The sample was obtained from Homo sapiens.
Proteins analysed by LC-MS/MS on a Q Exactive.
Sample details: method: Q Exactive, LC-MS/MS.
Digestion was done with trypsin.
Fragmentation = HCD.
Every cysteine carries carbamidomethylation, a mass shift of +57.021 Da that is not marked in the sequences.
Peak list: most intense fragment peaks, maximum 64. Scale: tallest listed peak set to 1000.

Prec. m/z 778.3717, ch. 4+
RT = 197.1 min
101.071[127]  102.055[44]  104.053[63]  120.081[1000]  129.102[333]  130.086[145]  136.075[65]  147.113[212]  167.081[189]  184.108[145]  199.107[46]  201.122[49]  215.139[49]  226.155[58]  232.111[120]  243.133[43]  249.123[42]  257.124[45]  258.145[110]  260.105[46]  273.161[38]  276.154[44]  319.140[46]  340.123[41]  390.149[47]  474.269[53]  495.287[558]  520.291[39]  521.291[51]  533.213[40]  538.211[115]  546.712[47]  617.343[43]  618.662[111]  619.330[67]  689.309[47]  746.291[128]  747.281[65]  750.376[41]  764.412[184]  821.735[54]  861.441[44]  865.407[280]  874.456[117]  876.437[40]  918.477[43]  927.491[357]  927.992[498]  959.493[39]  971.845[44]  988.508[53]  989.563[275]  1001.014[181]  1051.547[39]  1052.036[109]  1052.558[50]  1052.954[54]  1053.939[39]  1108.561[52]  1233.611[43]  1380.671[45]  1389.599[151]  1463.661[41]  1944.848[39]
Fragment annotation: [(147.113, "y1 +K"), (276.154, "y2 +E"), (617.343, "y5 +EVI"), (764.412, "y6 +F"), (989.563, "y8 +PK"), (495.287, "y8(2+)"), (927.491, "y15(2+)"), (618.662, "y15(3+)"), (1001.014, "y16(2+) +F"), (1051.547, "y17(2+) +T"), (1108.561, "y18(2+) +N"), (260.105, "b2 +QM"), (129.102, "y1-H2O"), (130.086, "y1-NH3"), (258.145, "y2-H2O"), (918.477, "y15-H2O(2+)"), (390.149, "b3-NH3"), (746.291, "b7-H2O"), (747.281, "b7-NH3"), (1052.954, "b18-NH3(2+)"), (101.071, "a1"), (232.111, "a2"), (199.107, "int PT"), (215.139, "int IE-CO"), (226.155, "int PK"), (243.133, "int IE"), (249.123, "int TF"), (319.140, "int FGN"), (474.269, "int PTFK"), (750.376, "int PTFKFE"), (102.055, "E immonium"), (104.053, "M immonium"), (120.081, "F immonium"), (927.992, "y15(2+)+i")]
Rank 1: QMFGNADMNTFPTFKFEDPKFEVIEK
Assignment confidence: fairly high, 90%
Calculated monoisotopic mass: 3109.4565 Da
Error: +0.4 ppm
Neutral mass: 3109.458 Da